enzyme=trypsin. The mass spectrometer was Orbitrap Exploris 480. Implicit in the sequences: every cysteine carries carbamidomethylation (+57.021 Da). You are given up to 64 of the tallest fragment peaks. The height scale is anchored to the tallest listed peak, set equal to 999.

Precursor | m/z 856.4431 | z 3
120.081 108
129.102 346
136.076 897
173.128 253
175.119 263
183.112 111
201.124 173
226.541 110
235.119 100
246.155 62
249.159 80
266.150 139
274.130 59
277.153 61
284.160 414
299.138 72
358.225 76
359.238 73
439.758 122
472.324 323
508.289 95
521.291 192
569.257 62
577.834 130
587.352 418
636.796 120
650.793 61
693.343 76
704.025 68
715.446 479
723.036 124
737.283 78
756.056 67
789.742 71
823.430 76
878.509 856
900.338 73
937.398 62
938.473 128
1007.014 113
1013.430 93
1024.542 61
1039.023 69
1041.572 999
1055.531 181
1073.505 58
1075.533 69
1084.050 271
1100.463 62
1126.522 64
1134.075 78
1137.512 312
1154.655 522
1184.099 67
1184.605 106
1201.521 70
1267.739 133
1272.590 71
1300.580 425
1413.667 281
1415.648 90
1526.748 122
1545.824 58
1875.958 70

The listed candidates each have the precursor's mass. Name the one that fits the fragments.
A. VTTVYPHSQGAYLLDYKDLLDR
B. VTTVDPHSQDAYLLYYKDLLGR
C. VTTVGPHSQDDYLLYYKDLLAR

VTTVGPHSQDDYLLYYKDLLAR, candidate C.

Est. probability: 0.99
Marked peaks:
136.076 Y immonium
173.128 a2
175.119 y1
183.112 b2-H2O
201.124 b2
235.119 int PH
246.155 y2
249.159 int YL-CO
277.153 int YL
284.160 b3-H2O
358.225 y6++
359.238 y3
439.758 y7++
472.324 y4
521.291 y8++
569.257 b11++
577.834 y9++
587.352 y5
650.793 b12++
715.446 y6
756.056 y19+++
789.742 y20+++
878.509 y7
938.473 y15++
1007.014 y16++
1024.542 y8-NH3
1041.572 y8
1055.531 y17++
1075.533 y18-NH3++
1084.050 y18++
1137.512 b11
1154.655 y9
1184.099 y20++
1184.605 y20++ isotope
1267.739 y10
1272.590 a12
1300.580 b12
1413.667 b13
1526.748 b14
1545.824 y12
1875.958 y15